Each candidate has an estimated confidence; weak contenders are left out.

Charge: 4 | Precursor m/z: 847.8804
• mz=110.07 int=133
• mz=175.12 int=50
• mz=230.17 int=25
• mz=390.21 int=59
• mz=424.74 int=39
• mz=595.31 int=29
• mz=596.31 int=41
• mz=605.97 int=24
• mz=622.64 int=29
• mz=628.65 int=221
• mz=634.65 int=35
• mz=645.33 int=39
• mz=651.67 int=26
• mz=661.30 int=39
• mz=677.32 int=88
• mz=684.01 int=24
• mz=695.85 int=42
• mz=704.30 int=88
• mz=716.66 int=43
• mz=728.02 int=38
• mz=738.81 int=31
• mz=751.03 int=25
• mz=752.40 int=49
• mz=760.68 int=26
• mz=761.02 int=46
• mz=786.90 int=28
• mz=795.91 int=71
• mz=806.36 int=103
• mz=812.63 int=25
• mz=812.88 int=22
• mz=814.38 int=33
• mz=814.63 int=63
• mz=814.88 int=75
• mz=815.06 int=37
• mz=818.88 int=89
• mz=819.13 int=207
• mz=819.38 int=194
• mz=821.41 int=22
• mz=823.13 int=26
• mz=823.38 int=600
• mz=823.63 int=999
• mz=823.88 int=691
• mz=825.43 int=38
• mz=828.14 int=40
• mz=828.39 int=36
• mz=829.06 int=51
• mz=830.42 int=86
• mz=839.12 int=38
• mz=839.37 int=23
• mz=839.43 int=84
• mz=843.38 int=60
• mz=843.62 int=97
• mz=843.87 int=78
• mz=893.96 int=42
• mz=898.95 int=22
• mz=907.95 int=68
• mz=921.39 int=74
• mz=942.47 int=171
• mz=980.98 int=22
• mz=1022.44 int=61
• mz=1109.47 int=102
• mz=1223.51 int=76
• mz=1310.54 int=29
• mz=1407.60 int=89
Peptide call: (tmt)-HNNPRPSQETLSSHS(ph)PSNSTDEGTESQR
Conf.: 75%
Close rivals: (tmt)-HNNPRPSQETLSS(ph)HSPSNSTDEGTESQR (confidence 15%); (tmt)-HNNPRPSQETLS(ph)SHSPSNSTDEGTESQR (confidence 10%)
Protein: Alpha- and gamma-adaptin-binding protein p34 (aagab, Q6DH35); Position in protein: 204-231; Organism: Danio rerio
Identified fragments, taking the likeliest candidate: 942.47 (b15-H3PO4++), 110.07 (H immonium), 806.36 (y7), 1109.47 (y10), 843.62 (precursor-NH3++++), 1407.60 (y13), 704.30 (y13++), 677.32 (y6), 830.42 (b13-H2O++), 839.43 (b13++), 843.87 (precursor-NH3++++ 13C), 1223.51 (y11), 921.39 (y8), 795.91 (b12++), 907.95 (b14++), 1022.44 (y9), 843.38 (precursor-H2O++++), 390.21 (y3), 175.12 (y1), 752.40 (b11++), 761.02 (b18+++ 13C), 695.85 (b10++), 661.30 (b15+++), 424.74 (b5++), 645.33 (b9++), 738.81 (y14-H3PO4++), 595.31 (b3), 1310.54 (y12), 786.90 (b12-H2O++), 760.68 (b18+++), 230.17 (tag ion), 898.95 (b14-H2O++)

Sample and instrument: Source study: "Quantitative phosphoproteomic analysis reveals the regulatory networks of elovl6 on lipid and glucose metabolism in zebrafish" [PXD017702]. The origin of the sample is Danio rerio. The sample: material: liver; extract: IMAC phosphopeptide enrichment; tmt mix: wild type and elovl6 knockout livers. The peptides come from proteins digested with trypsin. The spectra come from Q Exactive Plus, and fragmentation was by HCD.